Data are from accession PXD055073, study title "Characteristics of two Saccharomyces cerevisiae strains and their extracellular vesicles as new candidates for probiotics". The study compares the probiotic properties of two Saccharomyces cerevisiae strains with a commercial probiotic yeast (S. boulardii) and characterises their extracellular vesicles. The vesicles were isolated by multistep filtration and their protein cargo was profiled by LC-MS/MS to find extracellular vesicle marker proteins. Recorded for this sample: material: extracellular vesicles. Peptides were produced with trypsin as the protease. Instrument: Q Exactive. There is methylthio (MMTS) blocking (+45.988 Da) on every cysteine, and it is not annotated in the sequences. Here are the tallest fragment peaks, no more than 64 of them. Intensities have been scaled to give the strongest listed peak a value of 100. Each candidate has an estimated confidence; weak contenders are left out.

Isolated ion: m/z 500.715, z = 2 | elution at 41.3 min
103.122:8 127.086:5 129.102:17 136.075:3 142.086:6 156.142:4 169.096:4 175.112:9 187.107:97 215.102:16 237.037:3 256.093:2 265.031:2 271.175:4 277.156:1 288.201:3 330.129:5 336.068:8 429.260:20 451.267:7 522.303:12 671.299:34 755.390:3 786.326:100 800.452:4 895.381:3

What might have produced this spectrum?
DVDCAYLR, 0.99

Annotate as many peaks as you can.
288.201 is y2 | 451.267 is y3 | 522.303 is y4 | 671.299 is y5 | 786.326 is y6 | 215.102 is b2 | 330.129 is b3 | 271.175 is y2-17 | 187.107 is a2 | 237.037 is int. DC-28 | 265.031 is int. DC | 277.156 is int. YL | 336.068 is int. DCA | 136.075 is Imm-Y